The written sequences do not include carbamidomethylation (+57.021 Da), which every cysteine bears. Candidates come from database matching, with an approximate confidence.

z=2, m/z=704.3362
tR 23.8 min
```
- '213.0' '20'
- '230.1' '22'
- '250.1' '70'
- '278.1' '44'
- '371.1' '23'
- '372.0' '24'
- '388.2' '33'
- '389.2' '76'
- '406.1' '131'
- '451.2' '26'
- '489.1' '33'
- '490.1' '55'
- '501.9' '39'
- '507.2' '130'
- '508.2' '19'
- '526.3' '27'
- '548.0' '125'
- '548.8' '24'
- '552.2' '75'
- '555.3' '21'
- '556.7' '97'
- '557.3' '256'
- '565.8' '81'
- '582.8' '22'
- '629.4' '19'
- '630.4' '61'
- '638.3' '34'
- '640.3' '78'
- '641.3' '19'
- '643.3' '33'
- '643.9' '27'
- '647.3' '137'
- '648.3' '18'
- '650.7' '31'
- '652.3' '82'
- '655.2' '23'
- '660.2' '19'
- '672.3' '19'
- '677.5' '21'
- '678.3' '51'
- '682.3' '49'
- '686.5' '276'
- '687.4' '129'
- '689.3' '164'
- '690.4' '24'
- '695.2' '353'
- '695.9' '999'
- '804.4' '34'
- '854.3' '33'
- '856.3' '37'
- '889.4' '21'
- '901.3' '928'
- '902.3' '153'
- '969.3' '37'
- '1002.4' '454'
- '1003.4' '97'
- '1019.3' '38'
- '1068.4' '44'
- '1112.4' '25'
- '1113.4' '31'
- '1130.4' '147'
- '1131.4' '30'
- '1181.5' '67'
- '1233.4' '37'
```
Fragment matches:
250.1 a2
278.1 b2
371.1 y3-H2O
388.2 b3-H2O
389.2 y3
406.1 b3
451.2 y7 2+
489.1 b4-H2O
490.1 b4-NH3
507.2 b4
508.2 b4 isotope
552.2 y4
556.7 y9-H2O 2+
565.8 y9 2+
647.3 y10 2+
672.3 y5-NH3
689.3 y5
690.4 y5 isotope
695.2 precursor-H2O 2+
804.4 y6
856.3 b7
901.3 y7
902.3 y7 isotope
1002.4 y8
1003.4 y8 isotope
1019.3 b8
1112.4 y9-H2O
1113.4 y9-NH3
1130.4 y9
1131.4 y9 isotope
1233.4 b10
Top candidate: NYQTPDHYTLR
Assignment confidence: 99%
Other possibilities: none close
Modifications: none
Chemical formula: C62H90N18O20
Calculated monoisotopic mass: 1406.6579 Da
Error: -0.0 ppm
Share of listed intensity explained: 57%
Cleavages seen: 9 of 10
Residues the ladder does not order: T9-L10

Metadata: Sample details: run type: standard; material: synthetic tryptic peptide pool. The peptide ions were fragmented by CID; the mass spectrometer was Orbitrap Fusion ETD. Fragment m/z values are accurate only to about 0.5. Sample: chemically synthesised peptides.